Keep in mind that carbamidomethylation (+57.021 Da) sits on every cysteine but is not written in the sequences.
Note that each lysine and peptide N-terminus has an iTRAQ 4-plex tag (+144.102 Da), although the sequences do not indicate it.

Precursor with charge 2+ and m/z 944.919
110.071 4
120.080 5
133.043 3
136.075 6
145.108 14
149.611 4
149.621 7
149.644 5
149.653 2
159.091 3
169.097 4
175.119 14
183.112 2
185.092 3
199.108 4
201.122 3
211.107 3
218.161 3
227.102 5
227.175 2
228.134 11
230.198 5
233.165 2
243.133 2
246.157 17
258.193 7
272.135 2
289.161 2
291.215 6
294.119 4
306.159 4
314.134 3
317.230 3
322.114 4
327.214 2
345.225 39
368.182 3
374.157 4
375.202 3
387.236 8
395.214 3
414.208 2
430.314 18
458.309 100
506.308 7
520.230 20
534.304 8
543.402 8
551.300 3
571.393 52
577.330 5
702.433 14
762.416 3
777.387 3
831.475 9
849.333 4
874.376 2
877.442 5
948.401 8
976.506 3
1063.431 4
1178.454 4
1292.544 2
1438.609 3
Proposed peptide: IEFLDDVM(ox)MDACNR (0.55); IEFLDDVMM(ox)DACNR (0.45)
The doubt is over which residue is modified.
Protein: Probable D-lactate dehydrogenase, mitochondrial (Ldhd, Q7TNG8)
Species: Mus musculus
Observed mass: 1887.823 Da
Ions assigned (best match):
immonium F	120.080
immonium C(cam)	133.043
cleaved tag	145.108
y1	175.119
a1	230.198
b1	258.193
y2-NH3	272.135
y2	289.161
b2	387.236
a3	506.308
y4	520.230
b3	534.304
b5	762.416
y7-CH4SO	849.333
b6	877.442
y8-CH4SO	948.401
b7	976.506
y9-CH4SO	1063.431
y10-CH4SO	1178.454
y12-CH4SO	1438.609

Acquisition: The material is from Mus musculus. Recorded for this sample: material: sperm; itraq mix: Cmtm4 knockout and wild type. Proteins were proteolysed with trypsin. Source instrument: Q Exactive.